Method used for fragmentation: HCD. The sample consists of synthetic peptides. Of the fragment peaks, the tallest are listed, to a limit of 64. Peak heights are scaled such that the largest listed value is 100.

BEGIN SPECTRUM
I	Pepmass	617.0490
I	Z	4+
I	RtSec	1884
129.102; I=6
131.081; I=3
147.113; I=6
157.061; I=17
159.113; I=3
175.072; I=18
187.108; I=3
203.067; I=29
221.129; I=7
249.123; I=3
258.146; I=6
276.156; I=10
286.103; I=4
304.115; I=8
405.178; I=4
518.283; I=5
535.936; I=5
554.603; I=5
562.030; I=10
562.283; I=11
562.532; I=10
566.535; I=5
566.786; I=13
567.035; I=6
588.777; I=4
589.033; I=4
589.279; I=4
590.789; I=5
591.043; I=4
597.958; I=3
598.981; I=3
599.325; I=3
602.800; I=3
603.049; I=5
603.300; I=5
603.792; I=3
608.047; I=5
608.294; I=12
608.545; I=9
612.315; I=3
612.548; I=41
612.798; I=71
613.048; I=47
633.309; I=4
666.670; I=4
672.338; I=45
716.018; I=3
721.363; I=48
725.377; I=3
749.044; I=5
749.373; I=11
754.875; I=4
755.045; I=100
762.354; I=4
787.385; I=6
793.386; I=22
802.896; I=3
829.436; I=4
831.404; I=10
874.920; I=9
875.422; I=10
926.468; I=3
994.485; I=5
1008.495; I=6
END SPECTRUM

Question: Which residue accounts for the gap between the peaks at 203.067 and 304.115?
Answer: The interval measures 101.048 and matches threonine (T), residue mass 101.048.

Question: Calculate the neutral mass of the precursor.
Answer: Neutral mass = 4 × (m/z − 1.00728) = 2464.167 Da.

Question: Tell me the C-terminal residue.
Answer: K, lysine.

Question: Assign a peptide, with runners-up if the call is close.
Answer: SDTFYGHWRKPLSQEDLEEK
Match probability: 0.99

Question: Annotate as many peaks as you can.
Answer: {"129.102": "y(1)-H2O+", "147.113": "y(1)+", "175.072": "a(2)+", "203.067": "b(2)+", "221.129": "internal TF-CO", "249.123": "internal TF", "258.146": "y(2)-H2O+", "276.156": "y(2)+", "286.103": "b(3)-H2O+", "304.115": "b(3)+", "518.283": "y(4)+", "566.535": "y(18)++++", "598.981": "y(14)+++", "612.548": "p-H2O++++", "612.798": "p-NH3++++", "613.048": "p-NH3++++ iso1", "633.309": "y(5)+", "672.338": "y(16)+++", "721.363": "y(17)+++", "755.045": "y(18)+++", "762.354": "y(6)+", "793.386": "y(19)+++", "829.436": "y(13)++", "926.468": "y(15)++"}